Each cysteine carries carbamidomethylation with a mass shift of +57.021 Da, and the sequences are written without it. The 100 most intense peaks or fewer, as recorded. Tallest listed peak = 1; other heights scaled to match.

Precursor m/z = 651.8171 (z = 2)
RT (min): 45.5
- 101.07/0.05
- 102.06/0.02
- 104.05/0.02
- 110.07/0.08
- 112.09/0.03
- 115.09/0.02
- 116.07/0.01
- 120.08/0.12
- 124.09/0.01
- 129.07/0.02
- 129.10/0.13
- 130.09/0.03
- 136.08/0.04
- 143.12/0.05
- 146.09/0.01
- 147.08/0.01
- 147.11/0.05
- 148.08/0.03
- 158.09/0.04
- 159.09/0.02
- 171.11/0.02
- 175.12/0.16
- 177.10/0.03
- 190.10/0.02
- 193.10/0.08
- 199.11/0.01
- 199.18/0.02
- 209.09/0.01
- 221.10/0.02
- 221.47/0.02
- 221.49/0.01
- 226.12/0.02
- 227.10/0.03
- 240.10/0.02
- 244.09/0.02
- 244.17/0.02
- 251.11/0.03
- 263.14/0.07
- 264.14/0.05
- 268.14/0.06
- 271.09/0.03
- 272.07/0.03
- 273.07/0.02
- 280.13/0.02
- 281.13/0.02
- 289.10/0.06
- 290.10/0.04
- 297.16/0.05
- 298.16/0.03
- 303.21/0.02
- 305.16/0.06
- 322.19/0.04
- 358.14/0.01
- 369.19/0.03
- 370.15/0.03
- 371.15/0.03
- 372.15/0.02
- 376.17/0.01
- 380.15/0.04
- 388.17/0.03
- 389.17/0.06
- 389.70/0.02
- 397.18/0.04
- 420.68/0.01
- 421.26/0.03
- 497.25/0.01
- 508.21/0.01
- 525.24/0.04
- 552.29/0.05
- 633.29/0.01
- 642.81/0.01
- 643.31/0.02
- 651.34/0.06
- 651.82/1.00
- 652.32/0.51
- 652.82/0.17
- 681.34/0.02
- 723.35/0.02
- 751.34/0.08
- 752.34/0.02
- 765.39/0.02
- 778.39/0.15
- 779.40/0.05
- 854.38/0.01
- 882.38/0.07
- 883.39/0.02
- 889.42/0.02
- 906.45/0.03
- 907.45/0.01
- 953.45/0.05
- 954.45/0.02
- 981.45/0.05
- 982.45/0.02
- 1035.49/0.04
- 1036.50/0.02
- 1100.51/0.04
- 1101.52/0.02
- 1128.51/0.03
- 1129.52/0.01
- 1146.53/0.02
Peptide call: [-17.0265]-QREQPEMVFR
Assignment confidence: almost certain
Mods: cyclisation to pyroglutamate on the N-terminus | Monoisotopic mass: 1301.6187 Da | Precursor mass error: +0.8 ppm | Explained intensity: 69% | Measured neutral mass: 1301.620 Da
Peaks accounted for: 651.82 is precursor^2; 652.32 is precursor^2 M+1; 652.82 is precursor^2 M+2; 175.12 is y1; 778.39 is y6; 120.08 is imm F; 751.34 is b6; 882.38 is b7; 305.16 is y2-NH3; 268.14 is b2; 552.29 is y4; 953.45 is a8; 101.07 is imm Q; 779.40 is y6 M+1; 981.45 is b8; 525.24 is b4; 1035.49 is y8; 397.18 is b3; 322.19 is y2; 380.15 is b3-NH3; 158.09 is y1-NH3; 906.45 is y7; 251.11 is b2-NH3; 369.19 is a3; 1128.51 is b9; 112.09 is imm R-NH3; 227.10 is int(PE); 421.26 is y3; 954.45 is a8 M+1; 102.06 is imm E; 681.34 is y5; 883.39 is b7 M+1; 752.34 is b6 M+1; 643.31 is precursor-NH3^2; 389.70 is y6^2; 889.42 is y7-NH3; 982.45 is b8 M+1; 104.05 is imm M; 1036.50 is y8 M+1; 226.12 is int(QP); 723.35 is a6; 497.25 is a4; 376.17 is b6^2; 358.14 is int(PEM); 642.81 is precursor-H2O^2; 199.11 is int(PE-CO); 854.38 is a7; 209.09 is int(PE-H2O); 508.21 is b4-NH3; 907.45 is y7 M+1

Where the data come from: The specimen is from Homo sapiens. The digest was prepared with trypsin. Fragmentation = HCD.